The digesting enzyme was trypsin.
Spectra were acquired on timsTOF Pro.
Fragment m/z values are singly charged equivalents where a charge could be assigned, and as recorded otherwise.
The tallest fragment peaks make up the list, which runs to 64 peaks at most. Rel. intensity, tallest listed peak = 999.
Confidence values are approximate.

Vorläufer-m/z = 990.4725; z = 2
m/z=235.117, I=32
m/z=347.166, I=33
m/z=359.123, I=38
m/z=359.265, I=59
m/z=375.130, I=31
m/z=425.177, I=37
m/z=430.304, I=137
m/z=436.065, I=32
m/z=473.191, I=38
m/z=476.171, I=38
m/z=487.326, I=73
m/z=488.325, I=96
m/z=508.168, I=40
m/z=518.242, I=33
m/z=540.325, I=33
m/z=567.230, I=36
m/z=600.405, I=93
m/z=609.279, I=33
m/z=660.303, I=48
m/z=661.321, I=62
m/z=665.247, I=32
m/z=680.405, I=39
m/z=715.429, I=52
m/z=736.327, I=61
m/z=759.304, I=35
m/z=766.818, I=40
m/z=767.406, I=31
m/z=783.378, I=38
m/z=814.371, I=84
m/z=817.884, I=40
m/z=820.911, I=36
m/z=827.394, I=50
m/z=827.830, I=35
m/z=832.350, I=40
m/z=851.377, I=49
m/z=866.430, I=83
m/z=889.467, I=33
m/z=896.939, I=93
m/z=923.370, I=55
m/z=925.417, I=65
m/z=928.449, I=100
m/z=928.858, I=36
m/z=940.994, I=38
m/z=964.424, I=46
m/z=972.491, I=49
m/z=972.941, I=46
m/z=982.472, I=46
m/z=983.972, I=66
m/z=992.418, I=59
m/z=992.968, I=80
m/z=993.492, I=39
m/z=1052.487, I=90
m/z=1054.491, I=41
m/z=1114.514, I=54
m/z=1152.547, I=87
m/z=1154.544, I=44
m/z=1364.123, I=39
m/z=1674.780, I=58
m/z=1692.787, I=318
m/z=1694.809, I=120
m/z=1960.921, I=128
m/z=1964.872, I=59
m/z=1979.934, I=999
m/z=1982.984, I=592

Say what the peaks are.
359.265 = y3; 430.304 = y4; 487.326 = y5; 600.405 = y6; 715.429 = y7; 866.430 = y8; 1052.487 = y10; 1692.787 = y16; 827.394 = b8; 928.449 = b9; 1114.514 = b11; 964.424 = y9-NH3; 518.242 = y10-NH3(2+); 1674.780 = y16-H2O; 766.818 = b15-H2O(2+); 1979.934 = parent

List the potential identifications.
STVPHAYATADC[Trioxidation]DLGAVLK
Conf.: strong, 90%
Other possibilities: none

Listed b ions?
b8, b9 and b11.

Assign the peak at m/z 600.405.
m/z 600.405 is y6: the last 6 residues (LGAVLK), charge 1+.

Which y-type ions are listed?
y3, y4, y5, y6, y7, y8, y10 and y16.